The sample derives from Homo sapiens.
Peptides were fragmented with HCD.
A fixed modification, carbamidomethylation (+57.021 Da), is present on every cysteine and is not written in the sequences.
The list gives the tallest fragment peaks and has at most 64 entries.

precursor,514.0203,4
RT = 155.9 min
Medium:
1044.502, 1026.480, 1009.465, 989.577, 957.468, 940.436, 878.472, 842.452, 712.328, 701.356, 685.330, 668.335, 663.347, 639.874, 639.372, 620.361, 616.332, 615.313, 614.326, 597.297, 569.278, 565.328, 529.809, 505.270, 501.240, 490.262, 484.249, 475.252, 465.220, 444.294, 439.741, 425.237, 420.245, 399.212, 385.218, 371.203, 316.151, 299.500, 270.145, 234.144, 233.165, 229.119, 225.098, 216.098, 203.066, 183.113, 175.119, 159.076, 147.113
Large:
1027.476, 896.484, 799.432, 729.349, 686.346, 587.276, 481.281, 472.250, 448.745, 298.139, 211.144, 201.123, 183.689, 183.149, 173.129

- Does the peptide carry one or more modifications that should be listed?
  Yes. To report: deamidation on N1.

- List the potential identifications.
  N[+0.9840]LRETNLDSLPLVDTHSK
Match confidence: confident
Other contenders: n/a

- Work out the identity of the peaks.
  {"y1": 147.113, "y2": 234.144, "y3": 371.203, "y4": 472.250, "y5": 587.276, "y6": 686.346, "y7": 799.432, "y8": 896.484, "y8(2+)": 448.745, "y8(3+)": 299.500, "b2": 229.119, "b3": 385.218, "b5": 615.313, "b6": 729.349, "b7": 842.452, "b8": 957.468, "b9": 1044.502, "y5-18": 569.278, "y6-18": 668.335, "y8-18": 878.472, "y8-18(2+)": 439.741, "b5-18": 597.297, "b6-17": 712.328, "b8-17": 940.436, "b9-18": 1026.480, "b9-17": 1027.476, "a2": 201.123, "a6": 701.356, "int(LP-28)": 183.149, "int(DS)": 203.066, "int(LP)": 211.144, "int(TN)": 216.098, "int(HS)": 225.098, "int(LDS-18)": 298.139, "int(LDS)": 316.151, "int(PLVD)": 425.237, "int(RETN)": 501.240, "int(PLVDTH)": 663.347}

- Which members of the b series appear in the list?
  b2, b3, b5, b6, b7, b8 and b9.

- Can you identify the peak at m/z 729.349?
  The peak at m/z 729.349 is b6: the first 6 residues (NLRETN), charge 1+.

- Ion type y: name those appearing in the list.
  y1, y2, y3, y4, y5, y6, y7 and y8.